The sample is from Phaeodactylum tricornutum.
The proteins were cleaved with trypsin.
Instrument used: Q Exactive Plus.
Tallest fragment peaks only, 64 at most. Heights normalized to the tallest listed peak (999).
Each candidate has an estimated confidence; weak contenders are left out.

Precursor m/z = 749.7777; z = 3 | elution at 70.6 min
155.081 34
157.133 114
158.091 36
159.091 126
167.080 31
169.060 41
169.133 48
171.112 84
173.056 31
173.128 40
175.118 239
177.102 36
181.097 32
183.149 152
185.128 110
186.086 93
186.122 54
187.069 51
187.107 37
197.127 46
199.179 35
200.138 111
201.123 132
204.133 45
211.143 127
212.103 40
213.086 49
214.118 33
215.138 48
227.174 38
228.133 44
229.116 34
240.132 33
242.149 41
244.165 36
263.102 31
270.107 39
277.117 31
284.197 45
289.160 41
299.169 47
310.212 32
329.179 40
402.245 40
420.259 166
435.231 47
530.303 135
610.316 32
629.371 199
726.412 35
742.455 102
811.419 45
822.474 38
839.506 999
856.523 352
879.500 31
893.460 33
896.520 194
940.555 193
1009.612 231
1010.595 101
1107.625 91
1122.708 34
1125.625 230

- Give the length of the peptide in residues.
  21 residues long.

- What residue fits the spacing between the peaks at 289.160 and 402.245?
  Observed difference: 113.085. Matching residue: leucine or isoleucine (L/I). Residue mass: 113.084.

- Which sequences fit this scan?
  AKIAENVLGLIGQTPLVQLNR - confident

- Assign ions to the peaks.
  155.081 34 ?
157.133 114 int. IA-CO
158.091 36 y_1-NH3
159.091 126 ?
167.080 31 ?
169.060 41 ?
169.133 48 ?
171.112 84 int. LG
173.056 31 ?
173.128 40 ?
175.118 239 y_1
177.102 36 ?
181.097 32 ?
183.149 152 int. PL-CO
185.128 110 int. IA
186.086 93 int. GQ
186.122 54 int. NV-CO
187.069 51 ?
187.107 37 ?
197.127 46 ?
199.179 35 int. LI-CO
200.138 111 b_2
201.123 132 ?
204.133 45 ?
211.143 127 int. PL
212.103 40 ?
213.086 49 ?
214.118 33 int. NV
215.138 48 ?
227.174 38 int. LI
228.133 44 int. VQ
229.116 34 ?
240.132 33 ?
242.149 41 int. QL
244.165 36 ?
263.102 31 ?
270.107 39 ?
277.117 31 ?
284.197 45 int. LGL
289.160 41 y_2
299.169 47 int. IGQ
310.212 32 int. PLV
329.179 40 ?
402.245 40 y_3
420.259 166 b_8²⁺
435.231 47 ?
530.303 135 y_4
610.316 32 b_6-NH3
629.371 199 y_5
726.412 35 b_7
742.455 102 y_6
811.419 45 ?
822.474 38 b_8-NH3
839.506 999 b_8
856.523 352 ?
879.500 31 b_9-NH3
893.460 33 ?
896.520 194 b_9
940.555 193 y_8
1009.612 231 b_10
1010.595 101 ?
1107.625 91 y_10-H2O
1122.708 34 ?
1125.625 230 y_10

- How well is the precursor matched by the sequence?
  The m/z calculates to 749.7776, so the error is +0.1 ppm.